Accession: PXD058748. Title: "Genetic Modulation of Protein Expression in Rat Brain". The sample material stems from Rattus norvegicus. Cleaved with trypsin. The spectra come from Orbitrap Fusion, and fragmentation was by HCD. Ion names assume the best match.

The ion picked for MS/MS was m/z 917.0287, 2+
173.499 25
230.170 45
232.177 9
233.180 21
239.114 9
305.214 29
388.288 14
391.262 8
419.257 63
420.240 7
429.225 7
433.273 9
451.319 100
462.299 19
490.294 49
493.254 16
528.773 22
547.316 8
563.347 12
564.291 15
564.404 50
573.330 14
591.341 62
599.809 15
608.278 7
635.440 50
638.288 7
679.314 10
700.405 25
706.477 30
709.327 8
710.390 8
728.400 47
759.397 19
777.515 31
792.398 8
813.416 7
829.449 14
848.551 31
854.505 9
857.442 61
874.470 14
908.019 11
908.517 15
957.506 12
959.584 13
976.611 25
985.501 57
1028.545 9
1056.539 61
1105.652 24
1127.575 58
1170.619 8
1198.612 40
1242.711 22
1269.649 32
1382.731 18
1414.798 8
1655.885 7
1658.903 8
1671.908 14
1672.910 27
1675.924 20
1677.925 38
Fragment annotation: {"239.114": "internal TH", "305.214": "cleaved tag", "391.262": "a1", "419.257": "b1", "451.319": "y1", "462.299": "a2", "490.294": "b2", "493.254": "b6++", "528.773": "b7++", "563.347": "a3", "564.291": "b8++", "564.404": "y2", "573.330": "b3-H2O", "591.341": "b3", "599.809": "b9++", "635.440": "y3", "700.405": "a4", "706.477": "y4", "710.390": "b4-H2O", "728.400": "b4", "777.515": "y5", "829.449": "a5", "848.551": "y6", "857.442": "b5", "908.019": "precursor-H2O++", "908.517": "precursor-NH3++", "957.506": "a6", "959.584": "y7-NH3", "976.611": "y7", "985.501": "b6", "1028.545": "a7", "1056.539": "b7", "1105.652": "y8", "1127.575": "b8", "1170.619": "a9", "1198.612": "b9", "1242.711": "y9", "1269.649": "b10", "1382.731": "b11", "1414.798": "y11"}
First choice: (tmtpro)-NATHEQAAAALK(tmtpro), 99%
Chemical formula: C67[13C]14H135N19[15N]4O24 | Backbone bonds with an ion: 11 of 11 | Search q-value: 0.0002 | Protein match: Disks large homolog 3 (Dlg3, Q62936) | Species: Rattus norvegicus | Observed mass: 1832.043 Da | Order not fixed by the main ion series: none